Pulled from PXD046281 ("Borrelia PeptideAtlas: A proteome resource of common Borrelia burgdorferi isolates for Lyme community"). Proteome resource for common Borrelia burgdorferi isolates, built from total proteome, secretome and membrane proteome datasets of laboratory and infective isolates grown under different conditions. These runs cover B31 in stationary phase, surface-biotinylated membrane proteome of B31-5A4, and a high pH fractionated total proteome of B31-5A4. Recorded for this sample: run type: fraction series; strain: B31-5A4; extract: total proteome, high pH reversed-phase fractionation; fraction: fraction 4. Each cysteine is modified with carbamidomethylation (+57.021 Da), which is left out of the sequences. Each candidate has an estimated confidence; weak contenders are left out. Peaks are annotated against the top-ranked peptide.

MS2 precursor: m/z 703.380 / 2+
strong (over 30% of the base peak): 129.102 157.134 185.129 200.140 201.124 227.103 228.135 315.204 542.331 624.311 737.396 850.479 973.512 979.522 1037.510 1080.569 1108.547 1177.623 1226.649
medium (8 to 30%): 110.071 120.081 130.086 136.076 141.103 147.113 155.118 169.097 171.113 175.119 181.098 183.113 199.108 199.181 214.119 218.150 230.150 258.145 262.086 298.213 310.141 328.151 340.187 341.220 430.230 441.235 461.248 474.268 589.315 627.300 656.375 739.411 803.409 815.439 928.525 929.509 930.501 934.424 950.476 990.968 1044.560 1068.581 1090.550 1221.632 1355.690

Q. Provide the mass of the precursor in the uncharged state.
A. The m/z less the proton mass (1.00728), all multiplied by 2, is 1404.745 Da.

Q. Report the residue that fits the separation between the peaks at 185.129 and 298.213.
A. They sit 113.084 apart, and that matches leucine or isoleucine (L/I) (residue mass 113.084).

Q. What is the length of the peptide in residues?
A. 14 residues long.

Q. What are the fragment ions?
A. 147.11 = y1 +K, 218.15 = y2 +A, 542.33 = y6, 656.38 = y7 +N, 803.41 = y8 +M(ox), 950.48 = y9 +F, 1037.51 = y10 +S, 1108.55 = y11 +A, 1221.63 = y12 +L, 185.13 = b2 +IA, 298.21 = b3 +L, 129.10 = y1-H2O, 130.09 = y1-NH3, 200.14 = y2-H2O, 201.12 = y2-NH3, 739.41 = y8-CH4SO, 973.51 = y10-CH4SO, 1044.56 = y11-CH4SO, 157.13 = a2, 228.14 = int GGL, 120.08 = imm(F)

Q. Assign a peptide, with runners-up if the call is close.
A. IALASFM(ox)NPGGLAK [confident]

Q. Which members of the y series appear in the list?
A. y1, y2, y6, y7, y8, y9, y10, y11 and y12.

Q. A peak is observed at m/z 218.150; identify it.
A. m/z 218.150 is y2: the last 2 residues (AK), charge 1+.

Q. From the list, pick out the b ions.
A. b2 and b3.